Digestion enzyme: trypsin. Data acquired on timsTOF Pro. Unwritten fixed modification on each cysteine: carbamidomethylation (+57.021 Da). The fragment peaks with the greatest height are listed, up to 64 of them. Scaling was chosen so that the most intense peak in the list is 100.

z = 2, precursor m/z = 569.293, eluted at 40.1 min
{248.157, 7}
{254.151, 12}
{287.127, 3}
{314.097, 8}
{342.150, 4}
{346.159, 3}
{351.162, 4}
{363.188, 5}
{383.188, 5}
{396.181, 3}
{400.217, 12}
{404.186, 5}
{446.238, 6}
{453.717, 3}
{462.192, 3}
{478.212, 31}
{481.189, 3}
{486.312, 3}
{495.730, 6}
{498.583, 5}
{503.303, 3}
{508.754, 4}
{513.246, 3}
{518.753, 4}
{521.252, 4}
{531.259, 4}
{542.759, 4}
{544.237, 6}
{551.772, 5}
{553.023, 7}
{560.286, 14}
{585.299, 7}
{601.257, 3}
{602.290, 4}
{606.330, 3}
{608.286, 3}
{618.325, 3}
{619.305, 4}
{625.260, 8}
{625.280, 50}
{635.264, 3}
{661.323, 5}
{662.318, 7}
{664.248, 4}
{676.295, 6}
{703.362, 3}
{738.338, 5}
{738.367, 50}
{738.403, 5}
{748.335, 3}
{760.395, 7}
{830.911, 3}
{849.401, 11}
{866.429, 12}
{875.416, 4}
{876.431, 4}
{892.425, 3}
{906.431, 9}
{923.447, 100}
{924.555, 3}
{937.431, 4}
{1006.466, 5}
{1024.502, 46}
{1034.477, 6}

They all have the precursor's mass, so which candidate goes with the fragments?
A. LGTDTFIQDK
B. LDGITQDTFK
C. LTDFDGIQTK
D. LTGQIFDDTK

D
b and y ions matched to peaks: 3 for A, 1 for B, 3 for C and 9 for D.

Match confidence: 0.99
Ion assignments: 923.447 (y8), 625.280 (y5), 738.367 (y6), 1024.502 (y9), 478.212 (y4), 560.286 (parent-H2O²⁺), 866.429 (y7), 400.217 (b4), 254.151 (b3-H2O), 849.401 (y7-NH3), 906.431 (y8-NH3), 248.157 (y2), 446.238 (internal GQIF), 1006.466 (y9-H2O), 383.188 (b4-NH3), 363.188 (y3), 453.717 (y8-NH3²⁺), 346.159 (y3-NH3)